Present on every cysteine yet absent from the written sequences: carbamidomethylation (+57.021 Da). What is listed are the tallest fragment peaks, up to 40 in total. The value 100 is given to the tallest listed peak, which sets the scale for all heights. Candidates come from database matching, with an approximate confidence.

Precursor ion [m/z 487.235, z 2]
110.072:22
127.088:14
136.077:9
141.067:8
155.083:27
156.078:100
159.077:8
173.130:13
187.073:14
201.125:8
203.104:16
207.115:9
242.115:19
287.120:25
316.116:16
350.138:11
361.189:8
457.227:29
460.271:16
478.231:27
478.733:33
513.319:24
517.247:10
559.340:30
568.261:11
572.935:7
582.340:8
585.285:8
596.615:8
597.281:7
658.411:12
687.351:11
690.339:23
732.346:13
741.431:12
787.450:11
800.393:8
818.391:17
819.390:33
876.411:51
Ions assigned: 156.078 = y1 | 287.120 = y2 | 457.227 = y4 | 585.285 = y5 | 819.390 = y7 | 876.411 = y8 | 155.083 = b2 | 242.115 = b3 | 517.247 = b5 | 687.351 = b7 | 818.391 = b8 | 568.261 = y5-NH3 | 127.088 = a2 | 478.231 = prec-H2O²⁺ | 110.072 = H immonium
Putative peptide: PGSFQGLMH
Conf.: almost certain
Modifications: none
Chemical formula: C43H64N12O12S
Cleavages seen: 7 of 8
Protein: Leucine-rich repeat-containing protein 4C (LRRC4C, Q9HCJ2)
Species: Homo sapiens

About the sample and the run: Organism(s): Homo sapiens. Note that fragmentation was by HCD.